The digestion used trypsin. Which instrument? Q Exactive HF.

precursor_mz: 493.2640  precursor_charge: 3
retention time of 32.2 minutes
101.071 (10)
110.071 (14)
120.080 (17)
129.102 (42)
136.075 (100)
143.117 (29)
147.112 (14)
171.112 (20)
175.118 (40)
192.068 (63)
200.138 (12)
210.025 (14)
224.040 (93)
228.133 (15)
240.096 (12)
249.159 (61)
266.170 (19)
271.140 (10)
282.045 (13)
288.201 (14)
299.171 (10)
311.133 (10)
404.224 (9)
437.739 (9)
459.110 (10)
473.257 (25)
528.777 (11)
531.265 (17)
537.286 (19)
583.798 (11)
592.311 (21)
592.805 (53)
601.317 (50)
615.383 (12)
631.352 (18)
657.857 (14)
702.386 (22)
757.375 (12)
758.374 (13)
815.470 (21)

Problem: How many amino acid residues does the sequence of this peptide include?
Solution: Residue count: 12.

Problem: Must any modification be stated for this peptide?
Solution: Modifications to report: none.

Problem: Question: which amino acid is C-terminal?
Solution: R (arginine).

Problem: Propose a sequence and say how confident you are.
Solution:
- YIQQAVEDSLRR: 0.99

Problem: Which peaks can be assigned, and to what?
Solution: 175.12 y1 | 266.17 y4²⁺ | 437.74 y7²⁺ | 473.26 y8²⁺ | 537.29 y9²⁺ | 601.32 y10²⁺ | 657.86 y11²⁺ | 758.37 y6-NH3 | 528.78 y9-NH3²⁺ | 592.31 y10-H2O²⁺ | 592.81 y10-NH3²⁺ | 249.16 a2 | 299.17 int QAV | 101.07 immonium Q | 136.08 immonium Y
Likely co-fragmented peptide: AVLANLTAGR (2+, m/z 493.29): 171.11 b2 | 404.22 y4 | 631.35 y6 | 702.39 y7 | 815.47 y8